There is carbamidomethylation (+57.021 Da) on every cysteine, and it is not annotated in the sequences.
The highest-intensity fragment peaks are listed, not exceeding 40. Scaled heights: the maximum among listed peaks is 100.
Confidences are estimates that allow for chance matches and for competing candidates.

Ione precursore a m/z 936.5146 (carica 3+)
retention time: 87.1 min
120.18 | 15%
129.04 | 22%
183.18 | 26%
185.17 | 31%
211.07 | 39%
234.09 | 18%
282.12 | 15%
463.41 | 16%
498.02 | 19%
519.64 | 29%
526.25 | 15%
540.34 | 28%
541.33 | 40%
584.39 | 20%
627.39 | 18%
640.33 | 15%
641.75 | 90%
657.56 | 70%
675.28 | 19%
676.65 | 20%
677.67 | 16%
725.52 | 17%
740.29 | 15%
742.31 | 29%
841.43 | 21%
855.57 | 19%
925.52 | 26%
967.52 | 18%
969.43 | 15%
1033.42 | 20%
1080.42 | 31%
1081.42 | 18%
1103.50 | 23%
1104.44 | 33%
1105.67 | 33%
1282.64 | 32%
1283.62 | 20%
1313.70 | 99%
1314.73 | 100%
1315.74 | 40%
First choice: LAQ[+0.9840]KVPTADLEDVLPLAEDITNILSK (85%)
Elemental formula: C125H211N29O43
Error: +0.1 ppm
Cleavages seen: 10 of 25
Source protein: Vitamin D-binding protein (GC, P02774)
Protein positions: 239-264
Ions assigned:
129.04 → y(1)-H2O
185.17 → b(2)
234.09 → y(2)
463.41 → b(9) 2+
519.64 → b(10) 2+
541.33 → b(5)
584.39 → b(11) 2+
641.75 → b(12) 2+
657.56 → y(12) 2+
675.28 → y(6)
925.52 → b(9)
1103.50 → y(10)
1282.64 → b(12)
1283.62 → b(12) isotope
1313.70 → y(12)
1314.73 → y(12) isotope

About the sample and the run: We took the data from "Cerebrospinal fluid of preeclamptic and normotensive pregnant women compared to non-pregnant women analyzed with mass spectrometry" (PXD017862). In terms of species, the sample is from Homo sapiens. The enzyme used for digestion was trypsin. How were the spectra acquired? On Orbitrap Fusion Lumos, using HCD. MS2 resolution: low (0.5 m/z tolerance).